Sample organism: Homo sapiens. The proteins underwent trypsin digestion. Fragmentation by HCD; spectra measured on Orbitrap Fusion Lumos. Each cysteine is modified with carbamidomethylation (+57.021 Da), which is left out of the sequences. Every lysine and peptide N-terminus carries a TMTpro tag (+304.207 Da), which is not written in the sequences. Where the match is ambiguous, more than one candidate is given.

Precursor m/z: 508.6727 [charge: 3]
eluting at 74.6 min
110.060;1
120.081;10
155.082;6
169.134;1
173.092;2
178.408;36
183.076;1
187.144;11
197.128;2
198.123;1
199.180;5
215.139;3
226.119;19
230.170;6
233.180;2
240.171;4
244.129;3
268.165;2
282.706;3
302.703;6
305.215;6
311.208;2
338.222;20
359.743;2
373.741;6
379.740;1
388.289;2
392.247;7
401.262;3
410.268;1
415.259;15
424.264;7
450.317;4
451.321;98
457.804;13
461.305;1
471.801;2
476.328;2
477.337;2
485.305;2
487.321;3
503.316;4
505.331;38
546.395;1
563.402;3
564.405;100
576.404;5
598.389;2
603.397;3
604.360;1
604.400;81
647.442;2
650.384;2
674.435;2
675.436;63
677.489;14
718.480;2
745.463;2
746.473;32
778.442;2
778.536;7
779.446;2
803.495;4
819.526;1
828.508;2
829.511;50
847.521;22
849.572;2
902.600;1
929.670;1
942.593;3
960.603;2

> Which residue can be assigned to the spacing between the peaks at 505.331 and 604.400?
Difference 99.069, in line with valine (V) (residue mass 99.068).

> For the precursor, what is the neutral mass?
Evaluating 3 × (m/z − 1.00728) gives 1522.996 Da.

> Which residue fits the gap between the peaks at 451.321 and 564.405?
The match is leucine or isoleucine (L/I): gap 113.084, residue mass 113.084.

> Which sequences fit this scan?
SLVAATLLK - 99%

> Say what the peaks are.
155.082 [AT-H2O internal], 173.092 [AT internal], 187.144 [TL-CO internal], 197.128 [TL-H2O internal], 215.139 [TL internal], 226.119 [AAT-H2O internal], 244.129 [AAT internal], 282.706 [y2²⁺], 305.215 [tag ion], 392.247 [b1], 451.321 [y1], 477.337 [a2], 487.321 [b2-H2O], 505.331 [b2], 546.395 [y2-H2O], 564.405 [y2], 576.404 [a3], 604.400 [b3], 647.442 [a4], 675.436 [b4], 677.489 [y3], 718.480 [a5], 746.473 [b5], 778.536 [y4], 819.526 [a6], 829.511 [b6-H2O], 847.521 [b6], 849.572 [y5], 902.600 [y6-H2O], 942.593 [b7-H2O], 960.603 [b7]